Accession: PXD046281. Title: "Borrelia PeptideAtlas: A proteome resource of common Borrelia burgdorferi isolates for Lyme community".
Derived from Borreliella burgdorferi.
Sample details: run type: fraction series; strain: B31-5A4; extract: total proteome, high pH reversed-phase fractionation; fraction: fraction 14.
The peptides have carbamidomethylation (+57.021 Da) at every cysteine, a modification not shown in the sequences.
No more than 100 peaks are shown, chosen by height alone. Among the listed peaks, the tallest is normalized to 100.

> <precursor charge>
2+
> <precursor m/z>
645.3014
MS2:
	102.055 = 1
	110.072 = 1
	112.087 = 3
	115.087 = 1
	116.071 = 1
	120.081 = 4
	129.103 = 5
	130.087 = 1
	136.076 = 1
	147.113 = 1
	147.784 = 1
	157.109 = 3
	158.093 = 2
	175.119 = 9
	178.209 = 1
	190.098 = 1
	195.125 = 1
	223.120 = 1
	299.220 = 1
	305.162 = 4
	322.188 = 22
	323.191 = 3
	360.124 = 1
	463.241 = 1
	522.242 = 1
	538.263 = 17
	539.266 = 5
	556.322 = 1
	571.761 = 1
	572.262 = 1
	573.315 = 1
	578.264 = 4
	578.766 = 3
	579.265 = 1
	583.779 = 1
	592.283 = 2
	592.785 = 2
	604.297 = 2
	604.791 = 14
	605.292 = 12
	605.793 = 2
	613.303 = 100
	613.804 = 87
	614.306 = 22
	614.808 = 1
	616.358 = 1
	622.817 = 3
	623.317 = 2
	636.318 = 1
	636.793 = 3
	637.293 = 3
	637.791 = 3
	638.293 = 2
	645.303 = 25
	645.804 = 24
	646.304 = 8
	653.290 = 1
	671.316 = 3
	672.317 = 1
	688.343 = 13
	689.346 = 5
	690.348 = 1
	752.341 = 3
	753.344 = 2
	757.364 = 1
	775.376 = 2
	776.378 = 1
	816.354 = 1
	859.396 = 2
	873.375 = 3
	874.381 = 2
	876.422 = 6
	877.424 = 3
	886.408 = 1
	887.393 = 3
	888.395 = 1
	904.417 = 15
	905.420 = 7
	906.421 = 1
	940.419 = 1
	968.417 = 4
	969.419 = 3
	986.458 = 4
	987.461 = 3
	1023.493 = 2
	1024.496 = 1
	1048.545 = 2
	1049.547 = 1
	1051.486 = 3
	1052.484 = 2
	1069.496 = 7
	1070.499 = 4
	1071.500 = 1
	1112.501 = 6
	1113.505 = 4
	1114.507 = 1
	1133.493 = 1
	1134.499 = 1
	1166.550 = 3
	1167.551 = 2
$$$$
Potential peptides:
1) RM[+15.9949]LGYDSEFR (99%)
Mass error: +0.9 ppm
Backbone bonds with an ion: 8 of 9
Measured neutral mass: 1288.588 Da
Peak annotations:
- 175.119: y1
- 322.188: y2
- 538.263: y4
- 653.290: y5
- 816.354: y6
- 873.375: y7
- 986.458: y8
- 1133.493: y9
- 752.341: b6
- 968.417: b8
- 157.109: y1-H2O
- 158.093: y1-NH3
- 305.162: y2-NH3
- 1069.496: y9-CH4SO
- 573.315: b5-CH4SO
- 688.343: b6-CH4SO
- 775.376: b7-CH4SO
- 904.417: b8-CH4SO
- 1051.486: b9-CH4SO
- 940.419: a8
- 613.303: p-CH4SO²⁺
- 636.793: p-NH3²⁺
- 645.303: p²⁺
- 102.055: imm. E
- 112.087: imm. R-NH3
- 120.081: imm. F
- 136.076: imm. Y
- 323.191: y2 iso1
- 539.266: y4 iso1
- 613.804: p-CH4SO²⁺ iso1
- 614.306: p-CH4SO²⁺ iso2
- 614.808: p-CH4SO²⁺ iso3
- 637.293: p-NH3²⁺ iso1
- 637.791: p-NH3²⁺ iso2
- 638.293: p-NH3²⁺ iso3
- 645.804: p²⁺ iso1
- 646.304: p²⁺ iso2
- 689.346: b6-CH4SO iso1
- 690.348: b6-CH4SO iso2
- 753.344: b6 iso1
- 776.378: b7-CH4SO iso1
- 874.381: y7 iso1
- 905.420: b8-CH4SO iso1
- 906.421: b8-CH4SO iso2
- 969.419: b8 iso1
- 987.461: y8 iso1
- 1052.484: b9-CH4SO iso1
- 1070.499: y9-CH4SO iso1
- 1071.500: y9-CH4SO iso2
- 1134.499: y9 iso1